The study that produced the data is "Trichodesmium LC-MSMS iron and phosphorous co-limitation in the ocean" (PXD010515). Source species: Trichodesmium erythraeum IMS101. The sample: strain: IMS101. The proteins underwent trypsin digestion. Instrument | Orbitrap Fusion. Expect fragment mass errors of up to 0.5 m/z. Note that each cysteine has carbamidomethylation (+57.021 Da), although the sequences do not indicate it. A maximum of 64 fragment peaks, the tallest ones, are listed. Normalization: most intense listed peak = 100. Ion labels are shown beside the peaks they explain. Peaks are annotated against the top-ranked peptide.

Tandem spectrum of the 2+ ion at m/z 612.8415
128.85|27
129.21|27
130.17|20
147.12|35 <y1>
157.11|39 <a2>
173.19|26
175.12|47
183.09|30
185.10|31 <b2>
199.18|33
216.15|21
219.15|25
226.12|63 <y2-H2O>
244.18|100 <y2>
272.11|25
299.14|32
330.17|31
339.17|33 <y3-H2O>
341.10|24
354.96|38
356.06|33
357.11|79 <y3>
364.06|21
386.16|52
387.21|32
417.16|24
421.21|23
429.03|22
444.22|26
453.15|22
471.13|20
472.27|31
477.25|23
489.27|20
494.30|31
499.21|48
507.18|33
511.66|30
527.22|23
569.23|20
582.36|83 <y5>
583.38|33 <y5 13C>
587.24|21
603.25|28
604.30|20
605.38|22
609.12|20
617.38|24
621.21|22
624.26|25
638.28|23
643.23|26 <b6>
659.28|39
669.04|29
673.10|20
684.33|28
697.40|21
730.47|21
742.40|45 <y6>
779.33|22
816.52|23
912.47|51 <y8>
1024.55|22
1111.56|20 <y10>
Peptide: LAQGICPQIPK
Estimated probability: 99%
Alternatives: none
Mods: only the fixed ones
Mass error: -1.0 ppm
Share of listed intensity explained: 32%
Cleavages seen: 8 of 10
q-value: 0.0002
Protein: SMP-30/Gluconolaconase/LRE-like region (Tery_1771, Q114P3)
Protein positions: 337-347
Order not shown by the fragments: G4-I5, P7-Q8